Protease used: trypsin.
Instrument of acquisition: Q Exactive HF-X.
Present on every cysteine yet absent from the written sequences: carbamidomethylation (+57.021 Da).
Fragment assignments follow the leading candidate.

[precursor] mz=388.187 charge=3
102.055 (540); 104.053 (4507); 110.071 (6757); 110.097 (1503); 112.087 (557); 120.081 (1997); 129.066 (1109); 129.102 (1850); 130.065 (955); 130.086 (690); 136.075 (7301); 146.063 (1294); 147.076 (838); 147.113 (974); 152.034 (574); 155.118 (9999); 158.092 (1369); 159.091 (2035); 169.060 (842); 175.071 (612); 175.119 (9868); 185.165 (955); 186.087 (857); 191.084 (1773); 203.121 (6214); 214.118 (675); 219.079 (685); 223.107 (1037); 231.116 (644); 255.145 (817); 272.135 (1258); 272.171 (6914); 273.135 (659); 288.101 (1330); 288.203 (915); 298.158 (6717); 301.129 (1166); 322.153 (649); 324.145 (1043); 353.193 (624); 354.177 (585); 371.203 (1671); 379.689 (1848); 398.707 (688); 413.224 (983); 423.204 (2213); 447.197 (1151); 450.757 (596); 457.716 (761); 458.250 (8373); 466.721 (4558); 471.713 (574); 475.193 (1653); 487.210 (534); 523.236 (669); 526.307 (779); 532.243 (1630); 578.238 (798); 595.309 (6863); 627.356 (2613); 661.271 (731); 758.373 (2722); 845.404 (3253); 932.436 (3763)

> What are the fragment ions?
{"175.119": "y1 +R", "272.171": "y2 +P", "458.250": "y3 +W", "595.309": "y4 +H", "298.158": "y4++", "758.373": "y5 +Y", "379.689": "y5++", "845.404": "y6 +S", "423.204": "y6++", "932.436": "y7 +S", "466.721": "y7++", "532.243": "y8++ +M", "231.116": "b2 +VM", "158.092": "y1-NH3", "255.145": "y2-NH3", "457.716": "y7-H2O++", "523.236": "y8-H2O++", "203.121": "a2", "147.076": "internal SS-CO", "175.071": "internal SS", "191.084": "internal MS-CO", "219.079": "internal MS", "273.135": "internal YH-CO", "301.129": "internal YH", "324.145": "internal HW", "475.193": "internal SSYH", "487.210": "internal YHW", "104.053": "immonium M", "110.071": "immonium H", "112.087": "immonium R-NH3", "136.075": "immonium Y", "159.091": "immonium W"}

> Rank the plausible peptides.
VMSSYHWPR
Estimated confidence: almost certain